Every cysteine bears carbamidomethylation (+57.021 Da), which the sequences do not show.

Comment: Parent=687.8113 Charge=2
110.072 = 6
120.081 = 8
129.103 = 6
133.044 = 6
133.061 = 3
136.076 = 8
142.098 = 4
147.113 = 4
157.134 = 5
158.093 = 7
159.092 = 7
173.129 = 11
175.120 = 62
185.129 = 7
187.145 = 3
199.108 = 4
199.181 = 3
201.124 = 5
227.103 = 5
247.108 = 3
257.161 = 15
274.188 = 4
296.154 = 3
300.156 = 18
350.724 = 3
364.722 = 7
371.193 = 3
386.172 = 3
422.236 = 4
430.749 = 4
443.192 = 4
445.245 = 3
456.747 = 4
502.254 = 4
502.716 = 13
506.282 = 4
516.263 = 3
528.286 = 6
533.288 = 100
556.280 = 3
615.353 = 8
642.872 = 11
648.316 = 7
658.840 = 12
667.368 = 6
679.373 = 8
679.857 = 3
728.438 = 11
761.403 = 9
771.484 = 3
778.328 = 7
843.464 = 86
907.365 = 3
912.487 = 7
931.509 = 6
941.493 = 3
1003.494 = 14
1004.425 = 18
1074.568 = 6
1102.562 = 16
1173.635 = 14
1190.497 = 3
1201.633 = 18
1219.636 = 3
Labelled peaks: 175.120 y1 | 778.328 y6 | 907.365 y7 | 1004.425 y8 | 502.716 y8++ | 1190.497 y10 | 185.129 b2 | 300.156 b3 | 371.193 b4 | 158.093 y1-NH3 | 157.134 a2 | 133.044 imm C(cam)
Leading candidate: LADAPESQNNCR
Reliability: very strong, 99%
Modified residues: only the fixed ones; Calculated monoisotopic mass: 1373.5994 Da; Precursor error: +6.3 ppm; Bond coverage: 6 of 11; Organism: Homo sapiens; Measured neutral mass: 1373.608 Da; Cleavage: one end was not made by the enzyme; Residues whose order the peaks leave open: L1-A2, S7-C11

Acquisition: The sample originates from Homo sapiens. The peptides result from digestion with trypsin. The mass spectrometer used was Q Exactive, with HCD as the fragmentation method.